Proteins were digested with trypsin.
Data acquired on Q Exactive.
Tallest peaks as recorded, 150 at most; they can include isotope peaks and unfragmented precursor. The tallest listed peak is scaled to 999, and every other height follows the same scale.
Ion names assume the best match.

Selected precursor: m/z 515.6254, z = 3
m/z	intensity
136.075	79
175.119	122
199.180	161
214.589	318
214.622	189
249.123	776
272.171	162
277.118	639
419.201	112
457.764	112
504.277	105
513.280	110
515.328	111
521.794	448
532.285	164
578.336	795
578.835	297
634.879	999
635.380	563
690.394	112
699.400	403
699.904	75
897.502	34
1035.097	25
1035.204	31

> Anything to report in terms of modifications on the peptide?
Nope.

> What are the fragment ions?
175.12 is y1, 249.12 is a2, 272.17 is y2, 277.12 is b2, 457.76 is y7(2+), 513.28 is y8-17(2+), 521.79 is y8(2+), 578.34 is y9(2+), 578.84 is y9(2+) isotope, 634.88 is y10(2+), 635.38 is y10(2+) isotope, 690.39 is y11-18(2+), 699.40 is y11(2+), 699.90 is y11(2+) isotope, 897.50 is y7-17

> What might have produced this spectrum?
FEILQMELLRPR (0.99)

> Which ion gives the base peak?
m/z 634.879 corresponds to y10(2+), i.e. the last 10 residues (ILQMELLRPR), charge 2+.

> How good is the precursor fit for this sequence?
Referenced to the computed m/z of 515.6254, the error is -0.1 ppm.

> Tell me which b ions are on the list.
b2.